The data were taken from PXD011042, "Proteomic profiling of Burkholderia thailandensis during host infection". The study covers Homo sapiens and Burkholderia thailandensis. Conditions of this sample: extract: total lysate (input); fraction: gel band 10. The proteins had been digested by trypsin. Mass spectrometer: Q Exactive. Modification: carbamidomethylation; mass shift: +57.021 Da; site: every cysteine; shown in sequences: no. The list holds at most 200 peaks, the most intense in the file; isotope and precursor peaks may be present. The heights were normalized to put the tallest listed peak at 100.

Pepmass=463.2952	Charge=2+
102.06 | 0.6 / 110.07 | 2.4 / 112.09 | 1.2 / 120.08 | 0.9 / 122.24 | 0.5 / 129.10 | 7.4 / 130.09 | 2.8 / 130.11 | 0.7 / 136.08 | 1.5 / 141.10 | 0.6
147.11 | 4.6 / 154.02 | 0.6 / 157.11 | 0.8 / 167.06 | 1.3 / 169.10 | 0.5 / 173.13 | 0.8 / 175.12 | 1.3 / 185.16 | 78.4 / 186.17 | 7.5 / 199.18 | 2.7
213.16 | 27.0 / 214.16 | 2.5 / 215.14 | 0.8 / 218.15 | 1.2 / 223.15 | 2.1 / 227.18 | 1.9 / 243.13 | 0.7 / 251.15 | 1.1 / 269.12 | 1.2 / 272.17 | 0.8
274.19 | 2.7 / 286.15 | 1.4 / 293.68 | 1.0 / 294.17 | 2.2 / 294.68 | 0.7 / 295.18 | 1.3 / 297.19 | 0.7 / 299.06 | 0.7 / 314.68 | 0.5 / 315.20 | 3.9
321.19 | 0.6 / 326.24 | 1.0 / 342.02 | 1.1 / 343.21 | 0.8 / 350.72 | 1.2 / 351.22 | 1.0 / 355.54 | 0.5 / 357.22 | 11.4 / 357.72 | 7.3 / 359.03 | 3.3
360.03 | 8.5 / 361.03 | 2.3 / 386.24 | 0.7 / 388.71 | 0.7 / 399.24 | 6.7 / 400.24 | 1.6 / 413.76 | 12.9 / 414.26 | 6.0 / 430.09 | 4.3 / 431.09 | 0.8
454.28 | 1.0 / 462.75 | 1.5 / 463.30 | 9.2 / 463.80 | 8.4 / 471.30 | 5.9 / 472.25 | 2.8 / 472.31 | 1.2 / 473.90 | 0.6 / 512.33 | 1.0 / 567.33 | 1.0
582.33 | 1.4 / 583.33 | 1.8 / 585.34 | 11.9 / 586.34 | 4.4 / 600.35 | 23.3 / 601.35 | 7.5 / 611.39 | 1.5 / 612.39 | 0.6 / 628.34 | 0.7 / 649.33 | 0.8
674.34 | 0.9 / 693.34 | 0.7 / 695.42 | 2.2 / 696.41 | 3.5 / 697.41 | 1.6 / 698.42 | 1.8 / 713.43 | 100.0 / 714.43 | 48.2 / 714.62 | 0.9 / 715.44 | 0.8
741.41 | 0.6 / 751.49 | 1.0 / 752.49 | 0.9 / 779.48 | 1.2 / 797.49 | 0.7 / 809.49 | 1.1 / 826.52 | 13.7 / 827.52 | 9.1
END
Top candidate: VIIERPAK
Confidence: 99%
Calculated mass: 924.5757 Da
Mass error: +0.2 ppm
Share of listed intensity explained: 83%
Bond coverage: 7 of 7
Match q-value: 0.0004
Taxon: Burkholderia thailandensis
Observed mass: 924.576 Da
Identified fragments:
* 147.11 = y1 +K
* 218.15 = y2 +A
* 315.20 = y3 +P
* 471.30 = y4 +R
* 600.35 = y5 +E
* 713.43 = y6 +I
* 357.22 = y6++
* 826.52 = y7 +I
* 413.76 = y7++
* 213.16 = b2 +VI
* 326.24 = b3 +I
* 611.39 = b5 +ER
* 779.48 = b7 +PA
* 129.10 = y1-H2O
* 130.09 = y1-NH3
* 454.28 = y4-NH3
* 582.33 = y5-H2O
* 695.42 = y6-H2O
* 809.49 = y7-NH3
* 297.19 = b5-H2O++
* 185.16 = a2
* 751.49 = a7
* 463.30 = prec++
* 141.10 = int PA-CO
* 169.10 = int PA
* 199.18 = int II-CO
* 215.14 = int IE-CO
* 227.18 = int II
* 243.13 = int IE
* 286.15 = int ER
* 399.24 = int IER
* 102.06 = immonium E
* 112.09 = immonium R-NH3
* 130.11 = y1-H2O isotope
* 186.17 = a2 isotope
* 214.16 = b2 isotope
* 357.72 = y6++ isotope
* 400.24 = int IER isotope
* 414.26 = y7++ isotope
* 463.80 = prec++ isotope
* 472.31 = y4 isotope
* 601.35 = y5 isotope
* 612.39 = b5 isotope
* 714.43 = y6 isotope
* 715.44 = y6 2nd isotope
* 752.49 = a7 isotope
* 827.52 = y7 isotope